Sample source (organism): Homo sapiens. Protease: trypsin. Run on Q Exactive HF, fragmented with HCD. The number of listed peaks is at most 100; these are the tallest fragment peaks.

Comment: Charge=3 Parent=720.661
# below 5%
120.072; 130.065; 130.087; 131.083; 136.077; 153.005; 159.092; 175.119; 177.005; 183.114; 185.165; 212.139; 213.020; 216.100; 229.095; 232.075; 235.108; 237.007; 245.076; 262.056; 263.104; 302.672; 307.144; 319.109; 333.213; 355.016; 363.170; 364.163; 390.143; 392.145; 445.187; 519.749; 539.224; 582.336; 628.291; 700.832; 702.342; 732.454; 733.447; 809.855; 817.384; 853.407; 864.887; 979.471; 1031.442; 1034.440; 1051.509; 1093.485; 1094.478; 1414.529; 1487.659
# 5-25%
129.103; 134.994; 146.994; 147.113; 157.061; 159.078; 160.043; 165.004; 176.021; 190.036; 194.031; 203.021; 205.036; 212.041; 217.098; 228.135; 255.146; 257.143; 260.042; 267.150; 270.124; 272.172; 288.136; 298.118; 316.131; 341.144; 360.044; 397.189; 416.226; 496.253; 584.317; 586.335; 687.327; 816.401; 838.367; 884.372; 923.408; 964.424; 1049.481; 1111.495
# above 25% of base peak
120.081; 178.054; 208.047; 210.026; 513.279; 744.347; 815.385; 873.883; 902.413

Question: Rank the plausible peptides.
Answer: INNCKFDEFFSAGCAPGSPR (prob. 99%)

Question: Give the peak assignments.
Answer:
y1 175.119
y2 272.172
y4 416.226
y5 513.279
y5^2 257.143
y6 584.317
y7 687.327
y8 744.347
y9 815.385
y10 902.413
y11 1049.481
b2 228.135
b4 445.187
b8 964.424
b9 1111.495
y2-17 255.146
y5-17 496.253
y8-17^2 364.163
b6-18 702.342
b9-18 1093.485
int SA-28 131.083
int SA 159.078
int SAG 216.100
int FS-18 217.098
int NN 229.095
int AGC 232.075
int FS 235.108
int DE 245.076
int FD 263.104
int SAGC 319.109
int FSAG 363.170
int FDE 392.145
Imm-F 120.081